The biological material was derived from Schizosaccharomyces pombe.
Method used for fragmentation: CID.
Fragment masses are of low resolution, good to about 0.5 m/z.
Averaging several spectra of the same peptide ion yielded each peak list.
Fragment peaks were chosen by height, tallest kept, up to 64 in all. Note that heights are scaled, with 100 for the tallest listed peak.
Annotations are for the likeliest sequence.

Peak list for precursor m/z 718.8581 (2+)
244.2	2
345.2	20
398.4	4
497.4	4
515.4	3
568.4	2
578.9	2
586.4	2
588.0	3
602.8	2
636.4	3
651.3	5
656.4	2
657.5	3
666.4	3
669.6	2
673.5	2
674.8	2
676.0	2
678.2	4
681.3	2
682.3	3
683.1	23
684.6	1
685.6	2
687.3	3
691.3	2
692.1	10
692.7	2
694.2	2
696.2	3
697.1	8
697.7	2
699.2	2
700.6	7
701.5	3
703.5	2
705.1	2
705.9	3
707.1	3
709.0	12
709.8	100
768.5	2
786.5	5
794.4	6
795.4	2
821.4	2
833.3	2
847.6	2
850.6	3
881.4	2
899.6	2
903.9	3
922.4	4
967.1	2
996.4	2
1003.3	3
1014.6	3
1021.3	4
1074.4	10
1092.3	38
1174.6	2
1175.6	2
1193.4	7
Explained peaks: 345.2 -> y3, 515.4 -> y5, 586.4 -> y6, 786.5 -> y8, 899.6 -> y9, 1014.6 -> y10, 588.0 -> y11²⁺, 651.3 -> b5, 922.4 -> b8, 1021.3 -> b9, 1092.3 -> b10, 1193.4 -> b11, 497.4 -> y5-H2O, 768.5 -> y8-H2O, 833.3 -> b7-H2O, 1074.4 -> b10-H2O, 709.8 -> precursor-H2O²⁺
Candidate: DFC[Carbamidomethyl]DLSIAVATPK (prob. 0.99)
Monoisotopic mass: 1435.7017 Da | Cleavages seen: 9 of 12 | Source protein: Probable dihydrolipoyllysine-residue succinyltransferase component of 2-oxoglutarate dehydrogenase complex, mitochondrial (kgd2, O94681) | Organism: Schizosaccharomyces pombe | Residues the ladder does not order: D1-F2, S6-I7, P12-K13